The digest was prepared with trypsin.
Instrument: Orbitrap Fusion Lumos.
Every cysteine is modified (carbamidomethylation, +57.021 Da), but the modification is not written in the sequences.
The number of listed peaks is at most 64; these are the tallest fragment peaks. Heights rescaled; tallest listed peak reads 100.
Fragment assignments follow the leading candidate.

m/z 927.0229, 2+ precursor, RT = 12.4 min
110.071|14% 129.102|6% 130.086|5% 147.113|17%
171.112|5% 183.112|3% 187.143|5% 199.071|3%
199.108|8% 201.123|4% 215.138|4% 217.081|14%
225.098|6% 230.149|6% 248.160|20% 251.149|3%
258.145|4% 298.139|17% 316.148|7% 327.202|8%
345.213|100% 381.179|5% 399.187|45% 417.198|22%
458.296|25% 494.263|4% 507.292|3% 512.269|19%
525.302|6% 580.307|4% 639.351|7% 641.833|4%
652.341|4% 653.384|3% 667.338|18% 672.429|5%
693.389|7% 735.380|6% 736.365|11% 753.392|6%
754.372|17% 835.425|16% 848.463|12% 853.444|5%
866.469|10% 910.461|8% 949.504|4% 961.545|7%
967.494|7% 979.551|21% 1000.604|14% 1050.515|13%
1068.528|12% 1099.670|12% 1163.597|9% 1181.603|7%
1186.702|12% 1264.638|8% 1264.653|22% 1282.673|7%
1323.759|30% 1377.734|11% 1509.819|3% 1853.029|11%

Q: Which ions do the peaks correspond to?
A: 147.113 -> y(1) | 248.160 -> y(2) | 345.213 -> y(3) | 458.296 -> y(4) | 672.429 -> y(6) | 1000.604 -> y(10) | 1099.670 -> y(11) | 1186.702 -> y(12) | 1323.759 -> y(13) | 217.081 -> b(2) | 316.148 -> b(3) | 417.198 -> b(4) | 667.338 -> b(6) | 754.372 -> b(7) | 853.444 -> b(8) | 910.461 -> b(9) | 1068.528 -> b(11) | 1181.603 -> b(12) | 1282.673 -> b(13) | 641.833 -> b(13)(2+) | 129.102 -> y(1)-H2O | 130.086 -> y(1)-NH3 | 230.149 -> y(2)-H2O | 327.202 -> y(3)-H2O | 653.384 -> y(13)-H2O(2+) | 199.071 -> b(2)-H2O | 298.139 -> b(3)-H2O | 399.187 -> b(4)-H2O | 512.269 -> b(5)-H2O | 736.365 -> b(7)-H2O | 835.425 -> b(8)-H2O | 1050.515 -> b(11)-H2O | 1163.597 -> b(12)-H2O | 1264.653 -> b(13)-H2O | 1377.734 -> b(14)-H2O | 1853.029 -> prec | 171.112 -> int PT-CO | 183.112 -> int TV-H2O | 187.143 -> int TI-CO | 199.108 -> int PT | 201.123 -> int TV | 215.138 -> int TI | 225.098 -> int HS | 251.149 -> int IH | 110.071 -> imm H

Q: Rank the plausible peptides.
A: DTVTIHSVGGTITILPTK
P(correct): 99%

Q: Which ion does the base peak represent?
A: m/z 345.213 is assigned as y(3), that is, the last 3 residues (PTK), charge 1+.